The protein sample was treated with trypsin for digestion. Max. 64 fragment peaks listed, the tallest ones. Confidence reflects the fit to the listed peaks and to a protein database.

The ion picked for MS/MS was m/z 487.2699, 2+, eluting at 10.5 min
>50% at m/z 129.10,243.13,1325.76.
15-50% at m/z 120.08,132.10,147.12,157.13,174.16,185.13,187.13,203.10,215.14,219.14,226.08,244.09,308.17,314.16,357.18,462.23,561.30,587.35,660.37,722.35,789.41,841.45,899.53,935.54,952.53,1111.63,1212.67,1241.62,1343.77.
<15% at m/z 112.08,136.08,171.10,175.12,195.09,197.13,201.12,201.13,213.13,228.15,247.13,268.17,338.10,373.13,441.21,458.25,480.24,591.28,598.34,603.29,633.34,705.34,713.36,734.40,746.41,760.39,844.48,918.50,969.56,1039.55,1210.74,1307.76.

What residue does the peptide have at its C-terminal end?
Residue: arginine (R).

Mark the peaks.
mz,ion
157.13,a2
175.12,y1
185.13,b2
462.23,y4
561.30,y5
660.37,y6
789.41,y7

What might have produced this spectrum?
ALEVVASER
Certainty: almost certain

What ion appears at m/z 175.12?
The annotation at m/z 175.12 is y1, which stands for the last residue (R), charge 1+.

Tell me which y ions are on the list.
y1, y4, y5, y6 and y7.